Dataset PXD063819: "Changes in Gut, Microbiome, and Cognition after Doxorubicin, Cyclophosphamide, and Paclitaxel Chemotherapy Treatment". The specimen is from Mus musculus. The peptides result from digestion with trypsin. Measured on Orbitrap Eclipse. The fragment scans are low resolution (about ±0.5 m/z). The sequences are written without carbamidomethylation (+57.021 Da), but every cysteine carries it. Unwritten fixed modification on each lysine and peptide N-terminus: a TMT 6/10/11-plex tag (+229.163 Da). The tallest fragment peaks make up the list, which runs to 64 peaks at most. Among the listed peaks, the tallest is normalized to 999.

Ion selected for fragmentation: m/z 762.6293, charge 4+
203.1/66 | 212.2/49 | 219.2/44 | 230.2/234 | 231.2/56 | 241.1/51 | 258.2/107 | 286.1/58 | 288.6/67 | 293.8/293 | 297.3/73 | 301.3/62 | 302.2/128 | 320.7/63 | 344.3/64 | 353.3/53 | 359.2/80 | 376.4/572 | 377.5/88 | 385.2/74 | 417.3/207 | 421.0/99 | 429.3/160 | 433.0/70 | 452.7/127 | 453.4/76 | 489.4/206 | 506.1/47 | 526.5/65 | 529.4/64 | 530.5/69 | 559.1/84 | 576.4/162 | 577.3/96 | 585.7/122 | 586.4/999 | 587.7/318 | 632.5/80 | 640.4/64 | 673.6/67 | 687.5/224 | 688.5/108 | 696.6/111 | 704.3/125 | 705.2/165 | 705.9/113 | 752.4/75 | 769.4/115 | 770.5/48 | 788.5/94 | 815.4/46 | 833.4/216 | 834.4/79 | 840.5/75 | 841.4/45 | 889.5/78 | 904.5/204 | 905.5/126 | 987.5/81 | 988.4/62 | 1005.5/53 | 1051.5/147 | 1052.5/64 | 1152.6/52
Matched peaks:
y1 +K	376.4
y2 +I	489.4
y3 +P	586.4
y3^2	293.8
y4 +T	687.5
y4^2	344.3
y5 +T	788.5
y6 +T	889.5
b1 +A	301.3
b2 +Q	429.3
b3 +M(ox)	576.4
b4 +Q	704.3
b5 +E	833.4
b5^2	417.3
b6 +A	904.5
b7 +M(ox)	1051.5
b8 +T	1152.6
b5-H2O	815.4
y1+i	377.5
y4+i	688.5
b5+i	834.4
b7+i	1052.5
Proposed peptide: AQM(ox)QEAM(ox)TQEVSDVFSDTTTPIK
Confidence in the match: high, 99%
Runners-up: nothing close
Elemental formula: C123[13C]8H213N29[15N]2O47S2
Monoisotopic mass: 3046.4881 Da
Mass error: +0.0 ppm
Share of listed intensity explained: 53%
Species: Mus musculus
Precursor neutral mass: 3046.488 Da
Order not shown by the fragments: Q9-D17